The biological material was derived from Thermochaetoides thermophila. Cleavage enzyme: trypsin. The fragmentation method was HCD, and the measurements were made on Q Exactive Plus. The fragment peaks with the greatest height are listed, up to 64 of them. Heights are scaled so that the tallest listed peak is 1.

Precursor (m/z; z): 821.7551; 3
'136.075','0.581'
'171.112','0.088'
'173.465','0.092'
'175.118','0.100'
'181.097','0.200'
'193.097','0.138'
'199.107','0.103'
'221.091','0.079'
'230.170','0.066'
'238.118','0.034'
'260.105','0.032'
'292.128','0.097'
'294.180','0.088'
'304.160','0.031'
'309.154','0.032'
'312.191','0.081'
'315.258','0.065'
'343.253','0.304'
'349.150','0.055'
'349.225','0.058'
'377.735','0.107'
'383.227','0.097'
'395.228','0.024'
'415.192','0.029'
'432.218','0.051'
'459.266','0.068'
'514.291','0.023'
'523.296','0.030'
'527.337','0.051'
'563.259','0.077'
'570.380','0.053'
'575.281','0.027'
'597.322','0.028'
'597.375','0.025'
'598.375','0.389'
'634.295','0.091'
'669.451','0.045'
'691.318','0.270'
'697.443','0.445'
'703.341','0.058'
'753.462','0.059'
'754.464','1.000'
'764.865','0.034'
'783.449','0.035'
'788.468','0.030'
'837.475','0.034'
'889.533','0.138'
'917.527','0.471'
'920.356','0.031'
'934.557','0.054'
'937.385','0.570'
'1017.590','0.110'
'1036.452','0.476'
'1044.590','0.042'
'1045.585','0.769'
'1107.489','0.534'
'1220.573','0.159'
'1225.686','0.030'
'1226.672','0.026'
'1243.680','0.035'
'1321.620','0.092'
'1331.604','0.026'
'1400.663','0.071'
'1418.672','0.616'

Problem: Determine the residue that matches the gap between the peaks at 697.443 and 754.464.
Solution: The peaks are 57.021 apart, matching glycine (G) with residue mass 57.021.

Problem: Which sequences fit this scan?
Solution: [+229.1629]-IPSAVGYQPTLAVDMGAMQER
Chance of being right: 99%

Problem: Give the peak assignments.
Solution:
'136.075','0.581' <Y immonium>
'171.112','0.088' <int. AV>
'173.465','0.092' <none>
'175.118','0.100' <y1>
'181.097','0.200' <int. PT-H2O>
'193.097','0.138' <int. GY-CO>
'199.107','0.103' <int. PT>
'221.091','0.079' <int. GY>
'230.170','0.066' <cleaved tag>
'238.118','0.034' <none>
'260.105','0.032' <int. MQ>
'292.128','0.097' <int. YQ>
'294.180','0.088' <int. PTL-H2O>
'304.160','0.031' <y2>
'309.154','0.032' <none>
'312.191','0.081' <int. PTL>
'315.258','0.065' <a1>
'343.253','0.304' <b1>
'349.150','0.055' <int. GYQ>
'349.225','0.058' <none>
'377.735','0.107' <none>
'383.227','0.097' <int. PTLA>
'395.228','0.024' <none>
'415.192','0.029' <y3-NH3>
'432.218','0.051' <y3>
'459.266','0.068' <none>
'514.291','0.023' <none>
'523.296','0.030' <none>
'527.337','0.051' <b3>
'563.259','0.077' <y4>
'570.380','0.053' <a4>
'575.281','0.027' <int. PSAVGY>
'597.322','0.028' <int. PTLAVD>
'597.375','0.025' <none>
'598.375','0.389' <b4>
'634.295','0.091' <y5>
'669.451','0.045' <a5>
'691.318','0.270' <y6>
'697.443','0.445' <b5>
'703.341','0.058' <none>
'753.462','0.059' <none>
'754.464','1.000' <b6>
'764.865','0.034' <y14-H2O^2>
'783.449','0.035' <none>
'788.468','0.030' <none>
'837.475','0.034' <none>
'889.533','0.138' <a7>
'917.527','0.471' <b7>
'920.356','0.031' <y8-NH3>
'934.557','0.054' <none>
'937.385','0.570' <y8>
'1017.590','0.110' <a8>
'1036.452','0.476' <y9>
'1044.590','0.042' <none>
'1045.585','0.769' <b8>
'1107.489','0.534' <y10>
'1220.573','0.159' <y11>
'1225.686','0.030' <none>
'1226.672','0.026' <none>
'1243.680','0.035' <b10>
'1321.620','0.092' <y12>
'1331.604','0.026' <none>
'1400.663','0.071' <y13-H2O>
'1418.672','0.616' <y13>